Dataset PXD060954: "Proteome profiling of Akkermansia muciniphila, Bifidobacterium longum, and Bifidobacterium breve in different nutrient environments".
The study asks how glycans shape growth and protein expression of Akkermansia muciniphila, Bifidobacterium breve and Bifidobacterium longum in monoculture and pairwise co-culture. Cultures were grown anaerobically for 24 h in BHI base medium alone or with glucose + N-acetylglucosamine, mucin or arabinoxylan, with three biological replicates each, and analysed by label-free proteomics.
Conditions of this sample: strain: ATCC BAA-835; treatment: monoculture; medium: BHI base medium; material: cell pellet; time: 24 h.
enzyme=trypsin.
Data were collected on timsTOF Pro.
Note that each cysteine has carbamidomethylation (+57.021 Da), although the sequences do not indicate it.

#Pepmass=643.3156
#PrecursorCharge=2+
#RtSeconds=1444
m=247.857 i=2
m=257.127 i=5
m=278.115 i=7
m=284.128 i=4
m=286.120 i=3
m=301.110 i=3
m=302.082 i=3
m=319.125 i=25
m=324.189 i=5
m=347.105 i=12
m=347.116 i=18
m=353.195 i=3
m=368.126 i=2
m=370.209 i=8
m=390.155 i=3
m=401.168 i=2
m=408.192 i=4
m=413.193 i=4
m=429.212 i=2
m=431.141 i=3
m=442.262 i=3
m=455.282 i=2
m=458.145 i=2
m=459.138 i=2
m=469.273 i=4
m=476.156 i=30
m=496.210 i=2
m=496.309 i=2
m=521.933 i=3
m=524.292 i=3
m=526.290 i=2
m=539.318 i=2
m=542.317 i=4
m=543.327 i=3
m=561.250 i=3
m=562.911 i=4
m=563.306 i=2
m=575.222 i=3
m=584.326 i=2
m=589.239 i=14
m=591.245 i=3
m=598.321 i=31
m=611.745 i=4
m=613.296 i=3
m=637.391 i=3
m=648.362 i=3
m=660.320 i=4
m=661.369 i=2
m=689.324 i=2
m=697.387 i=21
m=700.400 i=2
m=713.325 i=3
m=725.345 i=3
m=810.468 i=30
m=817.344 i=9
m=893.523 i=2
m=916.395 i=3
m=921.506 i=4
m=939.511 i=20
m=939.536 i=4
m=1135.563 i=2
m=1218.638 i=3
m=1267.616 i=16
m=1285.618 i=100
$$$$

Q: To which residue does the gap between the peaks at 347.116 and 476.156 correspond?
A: The gap amounts to 129.040; the matching residue is glutamate (E) at residue mass 129.043.

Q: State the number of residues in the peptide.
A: Peptide length = 10 residues.

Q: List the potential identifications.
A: {"CWELVEVLTH": "near certain, 99%"}

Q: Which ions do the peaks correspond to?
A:
257.13 → y2
319.13 → a2
347.12 → b2
370.21 → y3
429.21 → internal-WEL
458.15 → b3-18
469.27 → y4
476.16 → b3
561.25 → a4
563.31 → y9^2
589.24 → b4
598.32 → y5
697.39 → y6
810.47 → y7
817.34 → b6
921.51 → y8-18
939.51 → y8
1285.62 → precursor

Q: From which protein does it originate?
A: Small ribosomal subunit protein uS17 (rpsQ, B2UMT0), residues 81 to 90.